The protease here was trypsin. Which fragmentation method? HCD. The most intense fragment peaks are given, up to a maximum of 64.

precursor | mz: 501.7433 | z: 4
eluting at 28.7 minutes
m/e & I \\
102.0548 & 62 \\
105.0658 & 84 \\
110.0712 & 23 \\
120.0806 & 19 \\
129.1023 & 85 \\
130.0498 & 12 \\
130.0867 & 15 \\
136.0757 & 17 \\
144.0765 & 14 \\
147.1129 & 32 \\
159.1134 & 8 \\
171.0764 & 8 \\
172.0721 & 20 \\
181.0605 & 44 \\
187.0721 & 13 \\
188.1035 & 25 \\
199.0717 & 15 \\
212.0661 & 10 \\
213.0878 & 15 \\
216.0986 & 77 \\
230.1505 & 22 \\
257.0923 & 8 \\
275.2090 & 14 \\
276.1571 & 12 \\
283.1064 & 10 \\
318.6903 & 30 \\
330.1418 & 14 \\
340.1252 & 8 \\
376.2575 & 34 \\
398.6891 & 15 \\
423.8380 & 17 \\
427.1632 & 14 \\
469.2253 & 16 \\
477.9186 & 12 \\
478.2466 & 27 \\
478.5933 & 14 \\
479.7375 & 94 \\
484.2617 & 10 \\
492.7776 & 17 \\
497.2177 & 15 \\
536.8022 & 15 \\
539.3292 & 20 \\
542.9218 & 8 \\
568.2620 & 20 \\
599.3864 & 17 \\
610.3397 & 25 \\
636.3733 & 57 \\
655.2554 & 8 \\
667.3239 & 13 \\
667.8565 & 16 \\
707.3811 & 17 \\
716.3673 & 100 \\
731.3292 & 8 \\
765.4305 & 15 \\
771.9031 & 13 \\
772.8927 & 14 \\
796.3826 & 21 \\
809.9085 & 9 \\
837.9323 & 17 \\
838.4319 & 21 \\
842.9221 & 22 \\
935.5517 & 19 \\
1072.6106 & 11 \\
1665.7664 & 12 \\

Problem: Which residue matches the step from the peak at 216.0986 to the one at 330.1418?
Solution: Gap of 114.0432 observed, consistent with residue mass 114.0429 for asparagine (N).

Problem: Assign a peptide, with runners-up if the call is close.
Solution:
- SQNGGEPDFHAVEPYTKK (near certain, 99%)

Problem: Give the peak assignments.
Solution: [(102.05, "imm E"), (110.07, "imm H"), (120.08, "imm F"), (129.10, "y1-18"), (130.09, "y1-17"), (136.08, "imm Y"), (147.11, "y1"), (188.10, "a2"), (199.07, "b2-17"), (216.10, "b2"), (275.21, "y2"), (318.69, "y5^2+"), (330.14, "b3"), (376.26, "y3"), (427.16, "b5-17"), (477.92, "y12^3+"), (497.22, "int PDFH"), (536.80, "y9^2+"), (636.37, "y5"), (667.32, "int PDFHAV"), (716.37, "y12^2+")]

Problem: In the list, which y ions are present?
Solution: y1, y2, y3, y5, y9 and y12.

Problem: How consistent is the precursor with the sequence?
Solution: Expected m/z 501.7419; deviation +2.8 ppm.

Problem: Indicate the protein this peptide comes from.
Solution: Signal transducer and activator of transcription 1-alpha/beta (STAT1, P42224), residues 620 to 637.

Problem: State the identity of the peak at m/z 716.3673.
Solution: The peak at m/z 716.3673 comes from y12^2+, that is, the last 12 residues (PDFHAVEPYTKK), charge 2+.